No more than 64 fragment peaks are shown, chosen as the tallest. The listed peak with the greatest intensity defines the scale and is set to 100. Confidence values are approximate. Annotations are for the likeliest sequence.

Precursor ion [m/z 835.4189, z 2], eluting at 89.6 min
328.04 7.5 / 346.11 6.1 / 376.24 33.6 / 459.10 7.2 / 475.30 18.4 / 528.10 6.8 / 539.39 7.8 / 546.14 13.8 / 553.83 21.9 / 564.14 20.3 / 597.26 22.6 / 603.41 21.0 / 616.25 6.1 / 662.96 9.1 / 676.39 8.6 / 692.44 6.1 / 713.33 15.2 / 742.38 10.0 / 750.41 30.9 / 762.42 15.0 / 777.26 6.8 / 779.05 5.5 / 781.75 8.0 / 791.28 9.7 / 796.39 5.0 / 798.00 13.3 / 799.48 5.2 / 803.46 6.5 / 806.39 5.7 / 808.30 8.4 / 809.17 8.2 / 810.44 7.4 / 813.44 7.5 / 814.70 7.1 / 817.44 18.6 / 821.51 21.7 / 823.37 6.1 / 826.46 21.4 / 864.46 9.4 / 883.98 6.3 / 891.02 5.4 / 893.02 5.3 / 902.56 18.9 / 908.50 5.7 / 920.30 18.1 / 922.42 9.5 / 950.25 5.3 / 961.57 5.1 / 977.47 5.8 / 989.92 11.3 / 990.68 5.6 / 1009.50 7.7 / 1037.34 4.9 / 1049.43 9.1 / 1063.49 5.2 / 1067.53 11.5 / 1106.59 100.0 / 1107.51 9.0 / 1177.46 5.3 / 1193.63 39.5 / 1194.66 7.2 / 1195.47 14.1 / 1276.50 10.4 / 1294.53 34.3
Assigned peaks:
y1: 376.24
y2: 475.30
y3: 603.41
y4: 750.41
y5: 821.51
y6: 922.42
y7: 1009.50
y8: 1106.59
y8 2+: 553.83
y9: 1193.63
y9 2+: 597.26
y10 2+: 662.96
y11 2+: 713.33
b3: 346.11
b5: 564.14
b9: 920.30
b10: 1067.53
b11: 1195.47
b12: 1294.53
y5-H2O: 803.46
b3-H2O: 328.04
b4-H2O: 459.10
b5-H2O: 546.14
b10-H2O: 1049.43
b11-H2O: 1177.46
b12-H2O: 1276.50
precursor-H2O 2+: 826.46
y8 M+1: 1107.51
y9 M+1: 1194.66
Potential peptides:
#1 DETMSPSTAFQVK[+229.1629] | 99%
Molecular formula: C69[13C]4H117N16[15N]O25S
Calculated mass: 1668.8232 Da
Matched intensity: 67%
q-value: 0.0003
Residues the ladder does not order: D1-E2

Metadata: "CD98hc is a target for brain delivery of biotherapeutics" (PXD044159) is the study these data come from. Sample organism: Homo sapiens. The digest was prepared with trypsin. Acquired on Orbitrap Fusion with CID. Fragment tolerance: 0.5 m/z.